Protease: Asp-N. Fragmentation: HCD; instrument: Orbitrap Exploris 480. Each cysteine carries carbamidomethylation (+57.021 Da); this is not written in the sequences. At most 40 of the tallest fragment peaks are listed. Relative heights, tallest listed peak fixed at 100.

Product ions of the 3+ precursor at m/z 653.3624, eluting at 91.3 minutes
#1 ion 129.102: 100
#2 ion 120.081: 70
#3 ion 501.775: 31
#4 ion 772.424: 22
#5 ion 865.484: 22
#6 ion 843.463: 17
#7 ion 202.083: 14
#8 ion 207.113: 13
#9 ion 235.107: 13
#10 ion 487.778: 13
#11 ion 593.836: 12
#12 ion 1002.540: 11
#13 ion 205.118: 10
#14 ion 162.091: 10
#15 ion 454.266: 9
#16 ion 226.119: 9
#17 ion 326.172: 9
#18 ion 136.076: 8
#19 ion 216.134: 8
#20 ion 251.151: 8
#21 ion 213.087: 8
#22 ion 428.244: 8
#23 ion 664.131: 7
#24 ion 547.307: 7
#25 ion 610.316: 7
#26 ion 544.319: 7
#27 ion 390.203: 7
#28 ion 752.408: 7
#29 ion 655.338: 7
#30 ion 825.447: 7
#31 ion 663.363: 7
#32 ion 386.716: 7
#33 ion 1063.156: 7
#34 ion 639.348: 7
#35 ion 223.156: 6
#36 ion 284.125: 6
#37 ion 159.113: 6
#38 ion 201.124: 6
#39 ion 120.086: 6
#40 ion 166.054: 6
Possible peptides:
- FSKEFLIHIAPDLKNSV | 90%
Chemical formula: C92H144N22O25 | Error: -1.0 ppm | Matched intensity: 61% | Bond coverage: 7 of 16 | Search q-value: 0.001 | Peptide ends: one end was not made by the enzyme | Order not fixed by the main ion series: F1-S2, K3-L6, P11-N15, S16-V17
Fragment matches: y2 = 205.12; y7 = 772.42; y7++ = 386.72; y8 = 843.46; y10++ = 547.31; b2 = 235.11; b6 = 752.41; b7 = 865.48; b8 = 1002.54; b8++ = 501.78; b10++ = 593.84; y8-H2O = 825.45; a2 = 207.11; int NS = 202.08; int PD = 213.09; int SK = 216.13; int IH-CO = 223.16; int IH = 251.15; int APD = 284.13; int PDL = 326.17; int EFL = 390.20; int PDLK = 454.27; int PDLKNS = 655.34; immonium F = 120.08